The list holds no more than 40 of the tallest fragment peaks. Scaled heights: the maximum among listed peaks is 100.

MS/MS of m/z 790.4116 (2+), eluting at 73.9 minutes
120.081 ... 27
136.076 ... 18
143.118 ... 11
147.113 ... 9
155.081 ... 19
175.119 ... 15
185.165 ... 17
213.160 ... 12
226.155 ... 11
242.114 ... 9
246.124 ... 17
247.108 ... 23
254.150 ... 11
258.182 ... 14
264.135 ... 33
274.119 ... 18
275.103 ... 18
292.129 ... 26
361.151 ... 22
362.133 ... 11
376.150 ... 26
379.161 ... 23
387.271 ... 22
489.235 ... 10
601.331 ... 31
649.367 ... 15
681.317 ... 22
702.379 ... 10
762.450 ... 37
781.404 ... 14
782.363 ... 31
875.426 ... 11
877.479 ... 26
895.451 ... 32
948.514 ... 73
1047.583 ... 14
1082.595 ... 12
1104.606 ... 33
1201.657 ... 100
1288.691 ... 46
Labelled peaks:
m/z 120.081: immonium F
m/z 136.076: immonium Y
m/z 155.081: PG internal
m/z 175.119: y1
m/z 185.165: VL-CO internal
m/z 213.160: VL internal
m/z 242.114: SPG internal
m/z 254.150: PGV internal
m/z 264.135: a2
m/z 274.119: b2-H2O
m/z 275.103: b2-NH3
m/z 292.129: b2
m/z 361.151: b3-H2O
m/z 362.133: b3-NH3
m/z 379.161: b3
m/z 387.271: y3
m/z 601.331: y11^2+
m/z 649.367: y5
m/z 762.450: y6
m/z 781.404: precursor-H2O^2+
m/z 877.479: y7
m/z 948.514: y8
m/z 1047.583: y9
m/z 1104.606: y10
m/z 1201.657: y11
m/z 1288.691: y12
Leading candidate: QYSPGVADLFDVLR, probability 0.99
Modified residues: none
Elemental formula: C72H110N18O22
Share of listed intensity explained: 74%
Bonds covered: 10 of 13
Protein: Histone deacetylase (GQ588_07645, A0A857DJ69)
Location: 47-60
Observed mass: 1578.809 Da
Residues whose order the peaks leave open: Q1-Y2, F10-D11, V12-L13

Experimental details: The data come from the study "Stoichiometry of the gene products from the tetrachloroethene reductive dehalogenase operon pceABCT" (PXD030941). The sample originates from Dehalobacter restrictus. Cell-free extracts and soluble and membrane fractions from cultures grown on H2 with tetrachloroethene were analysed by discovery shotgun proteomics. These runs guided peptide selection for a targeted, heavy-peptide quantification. The proteins had been digested by trypsin. Spectra were recorded on Orbitrap Exploris 480 using HCD fragmentation.